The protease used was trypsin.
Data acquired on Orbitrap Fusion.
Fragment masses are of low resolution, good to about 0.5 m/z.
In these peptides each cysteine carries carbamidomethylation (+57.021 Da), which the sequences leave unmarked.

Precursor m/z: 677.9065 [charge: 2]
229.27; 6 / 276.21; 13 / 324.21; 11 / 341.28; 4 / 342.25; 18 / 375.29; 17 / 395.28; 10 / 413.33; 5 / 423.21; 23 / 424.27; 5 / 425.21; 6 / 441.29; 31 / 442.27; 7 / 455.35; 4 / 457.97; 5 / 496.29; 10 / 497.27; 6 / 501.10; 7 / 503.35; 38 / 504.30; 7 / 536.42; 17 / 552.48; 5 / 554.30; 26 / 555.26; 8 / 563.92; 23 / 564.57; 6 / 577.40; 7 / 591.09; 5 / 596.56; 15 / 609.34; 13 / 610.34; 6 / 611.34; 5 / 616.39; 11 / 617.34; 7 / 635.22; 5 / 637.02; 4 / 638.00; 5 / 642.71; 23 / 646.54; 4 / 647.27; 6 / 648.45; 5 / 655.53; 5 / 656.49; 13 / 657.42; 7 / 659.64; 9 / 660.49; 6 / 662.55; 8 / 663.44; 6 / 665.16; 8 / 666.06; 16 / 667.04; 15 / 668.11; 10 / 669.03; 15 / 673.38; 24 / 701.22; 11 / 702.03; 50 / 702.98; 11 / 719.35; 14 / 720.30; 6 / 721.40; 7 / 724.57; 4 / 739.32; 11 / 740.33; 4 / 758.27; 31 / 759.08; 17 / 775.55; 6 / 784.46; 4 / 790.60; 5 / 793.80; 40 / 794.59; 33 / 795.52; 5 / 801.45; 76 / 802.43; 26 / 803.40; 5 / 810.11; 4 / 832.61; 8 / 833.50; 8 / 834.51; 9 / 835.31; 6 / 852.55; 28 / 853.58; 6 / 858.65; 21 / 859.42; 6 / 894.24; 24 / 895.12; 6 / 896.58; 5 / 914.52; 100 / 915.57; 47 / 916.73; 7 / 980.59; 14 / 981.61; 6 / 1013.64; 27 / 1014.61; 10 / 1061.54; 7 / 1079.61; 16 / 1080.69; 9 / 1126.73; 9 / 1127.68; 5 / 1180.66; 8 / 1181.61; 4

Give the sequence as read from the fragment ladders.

The 2+ precursor at m/z 677.9065 corresponds to a neutral mass of 1353.798 Da.

From the C-terminus, the y series, with water plus one proton (19.018) as its origin:
y2 276.21: +257.19 = a gap, perhaps A + W, or C(+57.02) + P, or E + K/Q, or R + T
y3 375.29: +99.08 = V
y4 503.35: +128.06 = K/Q
y5 616.39: +113.04 = L/I
y6 673.38: +56.99 = G
y7 801.45: +128.07 = K/Q
y8 914.52: +113.07 = L/I
y9 1013.64: +99.12 = V
y10 1126.73: +113.09 = L/I
From the last y ion up to MH+: 228.08 = a gap, perhaps D + L/I, or E + V, or M + P, or N + N

b ions, from the N-terminus, starting at a proton (1.007):
b2 229.27: +228.26 = a gap, perhaps D + L/I, or E + V, or M + P, or N + N
b3 342.25: +112.98 = L/I
b4 441.29: +99.04 = V
b5 554.30: +113.01 = L/I
b7 739.32: +185.02 = a gap, perhaps A + N, or G + K/Q
b8 852.55: +113.23 = L/I
b9 980.59: +128.04 = K/Q
b10 1079.61: +99.02 = V
b11 1180.66: +101.05 = T
End of the b ladder to MH+ - H2O: 156.14 = R

Combined: (228.26 Da)LVL(K/Q)GL(K/Q)VTR. These steps give only the mass of each gap. L is written for L/I.

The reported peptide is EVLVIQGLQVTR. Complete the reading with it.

228.26: EV, 228.111 by calculation
Calculated mass 1353.798 Da; observed 1353.798 Da.

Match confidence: 0.99
Peak assignments: b2+ 229.27 | y2+ 276.21 | b3-H2O+ 324.21 | b3+ 342.25 | y3+ 375.29 | a4+ 413.33 | b4-H2O+ 423.21 | b4+ 441.29 | b4+ M+1 442.27 | y4+ 503.35 | y4+ M+1 504.30 | b5-H2O+ 536.42 | b5+ 554.30 | b5+ M+1 555.26 | y10++ 563.92 | y5+ 616.39 | prec-H2O++ 669.03 | y6+ 673.38 | b7-H2O+ 721.40 | b7+ 739.32 | b7+ M+1 740.33 | y7-NH3+ 784.46 | y7+ 801.45 | y7+ M+1 802.43 | b8-H2O+ 834.51 | b8+ 852.55 | b8+ M+1 853.58 | y8-H2O+ 896.58 | y8+ 914.52 | y8+ M+1 915.57 | b9+ 980.59 | b9+ M+1 981.61 | y9+ 1013.64 | y9+ M+1 1014.61 | b10+ 1079.61 | b10+ M+1 1080.69 | y10+ 1126.73 | y10+ M+1 1127.68 | b11+ 1180.66 | b11+ M+1 1181.61